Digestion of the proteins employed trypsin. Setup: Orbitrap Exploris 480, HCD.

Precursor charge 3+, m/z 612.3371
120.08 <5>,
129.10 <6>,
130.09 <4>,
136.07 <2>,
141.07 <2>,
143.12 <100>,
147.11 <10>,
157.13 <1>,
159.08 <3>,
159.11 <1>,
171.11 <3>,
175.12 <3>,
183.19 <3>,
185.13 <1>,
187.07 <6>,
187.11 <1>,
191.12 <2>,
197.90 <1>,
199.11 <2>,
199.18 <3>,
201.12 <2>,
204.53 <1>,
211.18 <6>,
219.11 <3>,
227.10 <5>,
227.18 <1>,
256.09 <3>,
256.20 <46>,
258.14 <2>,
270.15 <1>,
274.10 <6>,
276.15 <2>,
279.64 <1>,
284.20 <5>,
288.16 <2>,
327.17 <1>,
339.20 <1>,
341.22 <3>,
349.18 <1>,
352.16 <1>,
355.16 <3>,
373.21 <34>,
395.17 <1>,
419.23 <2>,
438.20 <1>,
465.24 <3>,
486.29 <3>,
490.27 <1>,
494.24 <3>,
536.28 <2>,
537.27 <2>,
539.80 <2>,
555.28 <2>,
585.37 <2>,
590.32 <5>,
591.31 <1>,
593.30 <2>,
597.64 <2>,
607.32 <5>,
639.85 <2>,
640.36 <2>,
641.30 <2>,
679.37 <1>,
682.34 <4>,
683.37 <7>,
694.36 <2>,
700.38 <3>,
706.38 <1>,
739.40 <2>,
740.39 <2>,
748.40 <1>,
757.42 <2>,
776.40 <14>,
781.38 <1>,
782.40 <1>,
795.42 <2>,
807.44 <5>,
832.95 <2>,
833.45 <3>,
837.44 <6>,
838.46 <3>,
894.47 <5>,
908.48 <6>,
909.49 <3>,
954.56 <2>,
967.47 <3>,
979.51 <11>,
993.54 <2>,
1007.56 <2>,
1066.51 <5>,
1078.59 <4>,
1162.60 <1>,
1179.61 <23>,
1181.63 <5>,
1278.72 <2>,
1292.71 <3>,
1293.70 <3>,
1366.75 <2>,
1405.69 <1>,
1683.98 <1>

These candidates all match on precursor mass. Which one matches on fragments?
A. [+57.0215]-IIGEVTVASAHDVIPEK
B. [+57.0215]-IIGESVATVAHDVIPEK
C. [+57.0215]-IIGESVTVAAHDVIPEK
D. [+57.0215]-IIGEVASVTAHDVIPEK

Candidate C.

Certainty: 0.85
Marked peaks: y1 +K = 147.11, y2 +E = 276.15, y3 +P = 373.21, y3²⁺ = 187.11, y4 +I = 486.29, y5 +V = 585.37, y6 +D = 700.38, y7 +H = 837.44, y7²⁺ = 419.23, y8 +A = 908.48, y9 +A = 979.51, y9²⁺ = 490.27, y10 +V = 1078.59, y10²⁺ = 539.80, y11²⁺ +T = 590.32, y12 +V = 1278.72, y12²⁺ = 639.85, y13²⁺ +S = 683.37, y15²⁺ +GE = 776.40, y16²⁺ +I = 832.95, b1 +[+57.0215]-I = 171.11, b2 +I = 284.20, b3 +G = 341.22, b7 = 757.42, y1-H2O = 129.10, y1-NH3 = 130.09, y2-H2O = 258.14, y11-NH3 = 1162.60, b7-H2O = 739.40, b8-H2O = 838.46, b9-H2O = 909.49, a1 = 143.12, a2 = 256.20, GE-CO internal = 159.08, GE internal = 187.07, PE-CO internal = 199.11, VT internal = 201.12, PE internal = 227.10, SVT internal = 288.16, HDV internal = 352.16, AAHD internal = 395.17, HDVI internal = 465.24, y12²⁺ iso1 = 640.36, y16²⁺ iso1 = 833.45